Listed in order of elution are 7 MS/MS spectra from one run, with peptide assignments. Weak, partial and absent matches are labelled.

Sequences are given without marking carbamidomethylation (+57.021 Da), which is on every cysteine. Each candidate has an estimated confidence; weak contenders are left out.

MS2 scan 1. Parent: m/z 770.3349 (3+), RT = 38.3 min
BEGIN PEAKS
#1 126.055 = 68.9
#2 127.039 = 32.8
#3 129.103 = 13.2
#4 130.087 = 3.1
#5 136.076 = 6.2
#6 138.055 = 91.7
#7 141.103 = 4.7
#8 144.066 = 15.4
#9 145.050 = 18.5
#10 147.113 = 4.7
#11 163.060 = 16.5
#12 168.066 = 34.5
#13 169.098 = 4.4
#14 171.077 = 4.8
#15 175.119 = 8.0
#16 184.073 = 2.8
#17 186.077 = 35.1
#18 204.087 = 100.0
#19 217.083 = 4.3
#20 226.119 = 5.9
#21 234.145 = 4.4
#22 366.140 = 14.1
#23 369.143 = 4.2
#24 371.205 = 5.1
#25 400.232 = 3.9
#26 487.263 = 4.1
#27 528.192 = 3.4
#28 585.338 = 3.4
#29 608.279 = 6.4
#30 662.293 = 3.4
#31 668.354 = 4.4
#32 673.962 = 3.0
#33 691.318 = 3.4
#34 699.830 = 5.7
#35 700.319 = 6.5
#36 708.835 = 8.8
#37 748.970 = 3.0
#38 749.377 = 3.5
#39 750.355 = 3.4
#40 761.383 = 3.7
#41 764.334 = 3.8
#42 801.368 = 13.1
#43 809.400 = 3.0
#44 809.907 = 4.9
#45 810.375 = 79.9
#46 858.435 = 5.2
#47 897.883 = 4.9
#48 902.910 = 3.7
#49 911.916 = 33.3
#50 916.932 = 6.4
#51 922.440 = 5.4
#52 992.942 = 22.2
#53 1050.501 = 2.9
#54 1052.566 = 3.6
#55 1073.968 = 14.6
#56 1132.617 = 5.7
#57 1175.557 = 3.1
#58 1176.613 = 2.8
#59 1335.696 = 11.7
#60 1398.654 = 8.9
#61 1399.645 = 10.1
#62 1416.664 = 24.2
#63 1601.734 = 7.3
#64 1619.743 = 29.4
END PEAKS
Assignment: NSHSTQSNSQSTQSNSFSPQR
Posterior probability: 80%
Competing matches: anything else, 20%
Precursor neutral mass: 2307.983 Da
Matched peaks: 175.12 (y1+), 184.07 (b2-H2O+), 400.23 (y3+), 487.26 (y4+), 764.33 (precursor-H2O+++), 922.44 (y8+), 1050.50 (y9+)

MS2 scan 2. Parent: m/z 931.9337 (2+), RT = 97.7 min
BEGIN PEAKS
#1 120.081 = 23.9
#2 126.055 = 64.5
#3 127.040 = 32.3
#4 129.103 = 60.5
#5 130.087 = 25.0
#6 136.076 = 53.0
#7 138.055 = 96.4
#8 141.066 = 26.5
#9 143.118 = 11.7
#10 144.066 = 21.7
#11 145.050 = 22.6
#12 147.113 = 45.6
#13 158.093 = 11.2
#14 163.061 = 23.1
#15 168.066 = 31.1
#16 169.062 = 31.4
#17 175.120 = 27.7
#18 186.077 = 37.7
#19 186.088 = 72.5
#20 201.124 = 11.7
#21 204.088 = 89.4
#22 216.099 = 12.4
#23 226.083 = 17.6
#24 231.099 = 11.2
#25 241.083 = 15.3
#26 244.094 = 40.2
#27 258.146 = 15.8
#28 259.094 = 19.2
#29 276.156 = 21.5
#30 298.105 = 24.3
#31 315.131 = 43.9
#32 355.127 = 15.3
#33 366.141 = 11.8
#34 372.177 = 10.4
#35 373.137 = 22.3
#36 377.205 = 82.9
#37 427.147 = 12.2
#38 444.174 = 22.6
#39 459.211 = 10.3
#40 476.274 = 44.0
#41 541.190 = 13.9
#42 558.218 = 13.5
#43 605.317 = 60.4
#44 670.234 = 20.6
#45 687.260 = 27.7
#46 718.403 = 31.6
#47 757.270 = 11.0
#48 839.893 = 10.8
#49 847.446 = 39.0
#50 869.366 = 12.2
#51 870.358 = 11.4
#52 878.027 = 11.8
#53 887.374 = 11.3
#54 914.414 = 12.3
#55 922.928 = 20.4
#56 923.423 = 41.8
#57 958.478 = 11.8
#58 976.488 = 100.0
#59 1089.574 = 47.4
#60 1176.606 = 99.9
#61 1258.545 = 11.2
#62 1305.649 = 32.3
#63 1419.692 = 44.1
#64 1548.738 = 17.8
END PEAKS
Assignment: ANEENESIEEIEVTEK
Posterior probability: 99%
Competing matches: n/a
Matched intensity: 69%
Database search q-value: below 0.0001
Species: Bombyx mori
Precursor neutral mass: 1861.853 Da
Matched peaks: 129.10 (y1-H2O+), 130.09 (y1-NH3+), 147.11 (y1+), 158.09 (a2+), 169.06 (b2-NH3+), 186.09 (b2+), 201.12 (int. SI), 216.10 (int. NE-CO), 226.08 (int. NE-H2O), 231.10 (int. TE), 241.08 (int. EE-H2O), 244.09 (int. NE), 258.15 (y2-H2O+), 259.09 (int. EE), 276.16 (y2+), 298.11 (b3-NH3+), 315.13 (b3+), 355.13 (int. NEE-H2O), 372.18 (int. IEE), 373.14 (int. NEE), 377.21 (y3+), 427.15 (b4-NH3+), 444.17 (b4+), 459.21 (int. ESIE), 476.27 (y4+), 541.19 (b5-NH3+), 558.22 (b5+), 605.32 (y5+), 670.23 (b6-NH3+), 687.26 (b6+), 718.40 (y6+), 757.27 (b7-NH3+), 847.45 (y7+), 869.37 (b8-H2O+), 870.36 (b8-NH3+), 887.37 (b8+), 922.93 (precursor-H2O++), 923.42 (precursor-NH3++), 958.48 (y8-H2O+), 976.49 (y8+), 1089.57 (y9+), 1176.61 (y10+), 1258.55 (b11+), 1305.65 (y11+), 1419.69 (y12+), 1548.74 (y13+)

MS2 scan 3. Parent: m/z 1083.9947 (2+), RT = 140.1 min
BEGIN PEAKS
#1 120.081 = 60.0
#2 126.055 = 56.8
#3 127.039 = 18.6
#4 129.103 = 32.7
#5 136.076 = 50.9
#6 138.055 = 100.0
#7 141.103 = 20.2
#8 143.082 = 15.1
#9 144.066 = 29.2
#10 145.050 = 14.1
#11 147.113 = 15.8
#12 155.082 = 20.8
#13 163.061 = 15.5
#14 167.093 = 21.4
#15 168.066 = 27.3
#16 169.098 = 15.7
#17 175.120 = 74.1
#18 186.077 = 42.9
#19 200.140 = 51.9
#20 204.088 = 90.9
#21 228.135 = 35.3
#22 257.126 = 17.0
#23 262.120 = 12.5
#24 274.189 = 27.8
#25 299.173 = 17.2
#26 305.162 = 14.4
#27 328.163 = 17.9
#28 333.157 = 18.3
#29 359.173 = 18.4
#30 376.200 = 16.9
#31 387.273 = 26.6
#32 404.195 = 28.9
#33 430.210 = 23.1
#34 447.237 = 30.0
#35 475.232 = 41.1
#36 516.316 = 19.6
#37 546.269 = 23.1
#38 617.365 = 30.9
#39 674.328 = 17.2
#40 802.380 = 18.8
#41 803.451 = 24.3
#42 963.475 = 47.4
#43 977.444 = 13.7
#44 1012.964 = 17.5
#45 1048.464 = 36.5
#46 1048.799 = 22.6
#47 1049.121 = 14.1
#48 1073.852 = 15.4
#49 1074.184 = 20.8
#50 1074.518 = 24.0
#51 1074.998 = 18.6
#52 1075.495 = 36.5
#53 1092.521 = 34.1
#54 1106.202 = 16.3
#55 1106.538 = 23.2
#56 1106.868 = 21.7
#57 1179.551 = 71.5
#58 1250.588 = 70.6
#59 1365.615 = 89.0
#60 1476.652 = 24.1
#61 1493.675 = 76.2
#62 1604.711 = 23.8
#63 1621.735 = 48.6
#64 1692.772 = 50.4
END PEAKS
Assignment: AAAGGFAQQDASECWTEIVR
Posterior probability: 99%
Competing matches: n/a
Matched intensity: 54%
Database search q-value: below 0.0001
Precursor neutral mass: 2165.975 Da
Matched peaks: 120.08 (immonium F), 143.08 (b2+), 175.12 (y1+), 257.13 (int. QQ), 262.12 (int. GGF), 274.19 (y2+), 328.16 (b5+), 333.16 (int. AGGF), 387.27 (y3+), 404.20 (int. GFAQ), 447.24 (a6+), 475.23 (b6+), 516.32 (y4+), 546.27 (b7+), 617.37 (y5+), 674.33 (b8+), 802.38 (b9+), 803.45 (y6+), 963.48 (y7+), 977.44 (y17++), 1012.96 (y18++), 1075.00 (precursor-H2O++), 1075.50 (b12+), 1092.52 (y8+), 1179.55 (y9+), 1250.59 (y10+), 1365.62 (y11+), 1476.65 (y12-NH3+), 1493.68 (y12+), 1604.71 (y13-NH3+), 1621.74 (y13+), 1692.77 (y14+)

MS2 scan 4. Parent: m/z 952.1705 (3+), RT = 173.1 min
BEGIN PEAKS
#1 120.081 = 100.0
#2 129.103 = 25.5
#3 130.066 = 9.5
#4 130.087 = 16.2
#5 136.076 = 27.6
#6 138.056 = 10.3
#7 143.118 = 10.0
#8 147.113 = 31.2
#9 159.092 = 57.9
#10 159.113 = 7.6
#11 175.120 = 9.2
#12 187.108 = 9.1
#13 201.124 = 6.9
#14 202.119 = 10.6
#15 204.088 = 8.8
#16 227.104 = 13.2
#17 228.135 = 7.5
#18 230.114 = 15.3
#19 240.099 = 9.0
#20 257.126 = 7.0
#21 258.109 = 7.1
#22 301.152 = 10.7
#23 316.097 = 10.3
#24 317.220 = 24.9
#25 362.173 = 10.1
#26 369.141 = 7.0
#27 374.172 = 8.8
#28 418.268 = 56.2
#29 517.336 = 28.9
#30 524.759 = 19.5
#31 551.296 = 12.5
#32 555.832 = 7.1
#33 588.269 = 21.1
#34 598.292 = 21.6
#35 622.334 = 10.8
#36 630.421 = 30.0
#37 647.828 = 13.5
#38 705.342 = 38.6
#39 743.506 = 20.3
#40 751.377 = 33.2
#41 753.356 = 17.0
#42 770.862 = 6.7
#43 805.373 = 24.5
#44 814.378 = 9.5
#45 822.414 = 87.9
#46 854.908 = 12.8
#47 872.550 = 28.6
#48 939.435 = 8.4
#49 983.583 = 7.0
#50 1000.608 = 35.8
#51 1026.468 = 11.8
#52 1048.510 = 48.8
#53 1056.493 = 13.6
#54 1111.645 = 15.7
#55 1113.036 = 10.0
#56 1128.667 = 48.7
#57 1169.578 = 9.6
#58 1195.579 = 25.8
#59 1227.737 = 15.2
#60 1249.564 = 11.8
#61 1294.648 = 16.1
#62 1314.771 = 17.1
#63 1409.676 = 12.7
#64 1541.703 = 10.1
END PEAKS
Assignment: FAPIHADAPPFVEM(ox)SVEQEILVTGIK
Posterior probability: 90%
Competing matches: n/a
Matched intensity: 37%
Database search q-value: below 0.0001
Precursor neutral mass: 2853.490 Da
Matched peaks: 120.08 (immonium F), 129.10 (y1-H2O+), 130.09 (y1-NH3+), 147.11 (y1+), 159.11 (y3++), 201.12 (y4-NH3++), 258.11 (int. ADA), 317.22 (y3+), 418.27 (y4+), 517.34 (y5+), 630.42 (y6+), 743.51 (y7+), 872.55 (y8+), 983.58 (y9-NH3+), 1000.61 (y9+), 1056.49 (b19++), 1111.65 (y10-H2O+), 1113.04 (b20++), 1169.58 (b21++)

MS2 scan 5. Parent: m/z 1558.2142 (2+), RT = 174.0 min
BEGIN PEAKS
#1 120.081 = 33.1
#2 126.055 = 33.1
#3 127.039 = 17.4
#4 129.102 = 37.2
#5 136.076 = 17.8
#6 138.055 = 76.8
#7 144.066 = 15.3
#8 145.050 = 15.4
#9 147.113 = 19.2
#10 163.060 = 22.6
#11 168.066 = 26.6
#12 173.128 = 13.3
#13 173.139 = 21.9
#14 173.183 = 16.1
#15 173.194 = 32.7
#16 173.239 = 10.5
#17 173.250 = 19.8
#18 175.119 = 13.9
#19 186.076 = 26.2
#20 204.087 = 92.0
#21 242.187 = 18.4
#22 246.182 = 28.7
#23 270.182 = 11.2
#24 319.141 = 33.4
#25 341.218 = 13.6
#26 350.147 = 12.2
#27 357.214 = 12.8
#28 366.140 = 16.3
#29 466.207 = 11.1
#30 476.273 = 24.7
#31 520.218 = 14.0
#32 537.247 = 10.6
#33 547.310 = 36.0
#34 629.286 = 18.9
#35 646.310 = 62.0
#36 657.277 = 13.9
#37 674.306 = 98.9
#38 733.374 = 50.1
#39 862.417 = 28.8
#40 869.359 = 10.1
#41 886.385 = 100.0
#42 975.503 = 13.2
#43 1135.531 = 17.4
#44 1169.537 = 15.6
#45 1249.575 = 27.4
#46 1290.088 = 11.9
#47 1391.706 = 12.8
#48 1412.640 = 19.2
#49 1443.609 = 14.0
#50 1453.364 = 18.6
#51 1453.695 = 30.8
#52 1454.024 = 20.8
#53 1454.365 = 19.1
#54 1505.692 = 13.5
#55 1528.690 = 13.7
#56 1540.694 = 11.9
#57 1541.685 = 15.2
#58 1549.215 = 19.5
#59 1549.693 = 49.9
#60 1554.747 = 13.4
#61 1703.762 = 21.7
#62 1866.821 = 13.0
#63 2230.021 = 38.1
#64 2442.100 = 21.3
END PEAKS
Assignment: NGFFAHPDPSVCNIFYNCIEGEATEVK
Posterior probability: 99%
Competing matches: n/a
Matched intensity: 57%
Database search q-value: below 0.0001
Species: Bombyx mori
Precursor neutral mass: 3114.414 Da
Matched peaks: 120.08 (immonium F), 129.10 (y1-H2O+), 136.08 (immonium Y), 147.11 (y1+), 246.18 (y2+), 319.14 (b3+), 350.15 (int. HPD), 357.21 (y3-H2O+), 466.21 (b4+), 476.27 (y4+), 520.22 (b5-NH3+), 537.25 (b5+), 547.31 (y5+), 646.31 (a6+), 657.28 (b6-NH3+), 674.31 (b6+), 733.37 (y7+), 862.42 (y8+), 869.36 (b8-NH3+), 886.39 (b8+), 975.50 (y9+), 1135.53 (y10+), 1169.54 (b11+), 1249.58 (y11+), 1290.09 (y22++), 1412.64 (y12+), 1443.61 (b13+), 1541.69 (y13-H2O+), 1549.69 (precursor-NH3++), 1703.76 (b15+), 1866.82 (b16+), 2230.02 (y19+), 2442.10 (y21+)

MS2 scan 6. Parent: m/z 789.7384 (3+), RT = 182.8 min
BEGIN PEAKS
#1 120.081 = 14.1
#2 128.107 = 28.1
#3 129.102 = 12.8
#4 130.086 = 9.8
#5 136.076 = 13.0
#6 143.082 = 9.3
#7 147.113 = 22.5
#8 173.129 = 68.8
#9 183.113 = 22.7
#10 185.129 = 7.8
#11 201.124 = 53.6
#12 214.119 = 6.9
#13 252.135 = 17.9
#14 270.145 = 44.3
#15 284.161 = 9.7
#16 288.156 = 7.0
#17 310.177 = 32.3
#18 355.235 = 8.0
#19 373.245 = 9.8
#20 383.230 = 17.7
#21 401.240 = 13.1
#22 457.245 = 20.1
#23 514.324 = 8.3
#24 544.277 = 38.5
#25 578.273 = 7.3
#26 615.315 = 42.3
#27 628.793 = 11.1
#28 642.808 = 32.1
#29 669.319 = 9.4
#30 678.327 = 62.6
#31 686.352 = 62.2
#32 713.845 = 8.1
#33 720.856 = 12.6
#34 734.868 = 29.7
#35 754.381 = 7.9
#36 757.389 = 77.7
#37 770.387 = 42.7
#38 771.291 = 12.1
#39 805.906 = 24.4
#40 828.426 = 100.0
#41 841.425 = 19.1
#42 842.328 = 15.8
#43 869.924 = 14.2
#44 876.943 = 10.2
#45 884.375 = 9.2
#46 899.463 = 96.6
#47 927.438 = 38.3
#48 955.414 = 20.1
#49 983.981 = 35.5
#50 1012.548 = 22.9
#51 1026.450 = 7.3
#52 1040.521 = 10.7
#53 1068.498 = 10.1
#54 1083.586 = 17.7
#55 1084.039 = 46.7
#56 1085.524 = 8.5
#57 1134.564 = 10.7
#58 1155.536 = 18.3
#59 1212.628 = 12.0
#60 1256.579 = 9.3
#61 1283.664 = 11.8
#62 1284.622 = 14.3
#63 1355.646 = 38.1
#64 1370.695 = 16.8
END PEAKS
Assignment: VTSLIDSGSHSAEALAAAAASFYK
Posterior probability: 99%
Competing matches: n/a
Matched intensity: 85%
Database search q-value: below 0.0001
Species: Bombyx mori
Precursor neutral mass: 2366.193 Da
Matched peaks: 120.08 (immonium F), 129.10 (y1-H2O+), 130.09 (y1-NH3+), 136.08 (immonium Y), 143.08 (int. AA), 147.11 (y1+), 173.13 (a2+), 183.11 (b2-H2O+), 185.13 (int. AL), 201.12 (b2+), 214.12 (int. AAA), 270.15 (b3-H2O+), 288.16 (b3+), 310.18 (y2+), 373.25 (a4+), 383.23 (b4-H2O+), 401.24 (b4+), 457.25 (y3+), 514.32 (b5+), 544.28 (y4+), 615.32 (y5+), 642.81 (b13++), 669.32 (y6-NH3+), 678.33 (b14++), 686.35 (y6+), 734.87 (b15++), 754.38 (y15++), 757.39 (y7+), 770.39 (b16++), 805.91 (b17++), 828.43 (y8+), 841.43 (b18++), 869.92 (y18++), 876.94 (b19++), 899.46 (y9+), 927.44 (y19++), 983.98 (y20++), 1012.55 (y10+), 1040.52 (y21++), 1083.59 (y11+), 1084.04 (y22++), 1134.56 (y23++), 1212.63 (y12+), 1283.66 (y13+), 1355.65 (b14+), 1370.70 (y14+)

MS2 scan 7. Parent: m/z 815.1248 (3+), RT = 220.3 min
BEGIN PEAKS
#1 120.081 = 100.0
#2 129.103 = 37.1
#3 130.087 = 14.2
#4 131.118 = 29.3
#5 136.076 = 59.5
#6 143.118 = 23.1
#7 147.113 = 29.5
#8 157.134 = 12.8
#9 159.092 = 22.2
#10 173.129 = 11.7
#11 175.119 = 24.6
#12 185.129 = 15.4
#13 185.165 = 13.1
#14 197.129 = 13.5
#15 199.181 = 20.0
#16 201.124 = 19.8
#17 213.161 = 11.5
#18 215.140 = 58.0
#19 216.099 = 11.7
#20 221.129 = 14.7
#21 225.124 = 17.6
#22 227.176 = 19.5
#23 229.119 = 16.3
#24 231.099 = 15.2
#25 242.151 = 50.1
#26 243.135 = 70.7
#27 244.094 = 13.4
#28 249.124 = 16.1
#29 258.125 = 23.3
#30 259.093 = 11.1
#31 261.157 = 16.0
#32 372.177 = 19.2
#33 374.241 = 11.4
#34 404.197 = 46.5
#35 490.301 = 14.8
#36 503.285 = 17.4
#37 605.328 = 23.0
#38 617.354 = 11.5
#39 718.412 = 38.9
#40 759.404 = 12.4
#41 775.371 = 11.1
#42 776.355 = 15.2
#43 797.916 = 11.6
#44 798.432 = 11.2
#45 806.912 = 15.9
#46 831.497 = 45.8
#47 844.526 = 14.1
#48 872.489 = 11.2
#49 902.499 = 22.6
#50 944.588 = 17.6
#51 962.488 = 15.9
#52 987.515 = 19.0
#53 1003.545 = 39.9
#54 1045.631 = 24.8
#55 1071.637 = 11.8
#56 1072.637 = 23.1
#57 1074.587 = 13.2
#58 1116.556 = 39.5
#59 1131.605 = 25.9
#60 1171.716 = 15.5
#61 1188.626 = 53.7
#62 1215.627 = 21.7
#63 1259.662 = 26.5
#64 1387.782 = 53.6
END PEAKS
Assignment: EIIEVTEVNEEITILIDTLTR
Posterior probability: 90%
Competing matches: n/a
Matched intensity: 21%
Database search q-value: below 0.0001
Precursor neutral mass: 2442.353 Da
Matched peaks: 175.12 (y1+), 215.14 (a2+), 225.12 (b2-H2O+), 243.14 (b2+), 490.30 (y4+), 605.33 (y5+), 718.41 (y6+), 831.50 (y7+), 944.59 (y8+), 1045.63 (y9+)
Likely also present: LEEAGGATSAQIELNK (2+), giving 147.11 (y1+), 261.16 (y2+), 372.18 (b3+), 374.24 (y3+), 503.29 (y4+), 902.50 (y8+), 1003.55 (y9+), 1074.59 (y10+), 1131.61 (y11+), 1188.63 (y12+), 1259.66 (y13+)

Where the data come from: This one is from Bombyx mori. Silkworm proteins, HILIC-enriched and trypsin-digested in solution (or gel bands in-gel digested), run on an Ultimate 3000 nano-HPLC with PepMap precolumn and a Q Exactive HF by LC-MS/MS. Experimental condition: extract: HILIC glycopeptide enrichment, trypsin in-solution digest. Cleavage enzyme: trypsin. Measured on Q Exactive HF (HCD).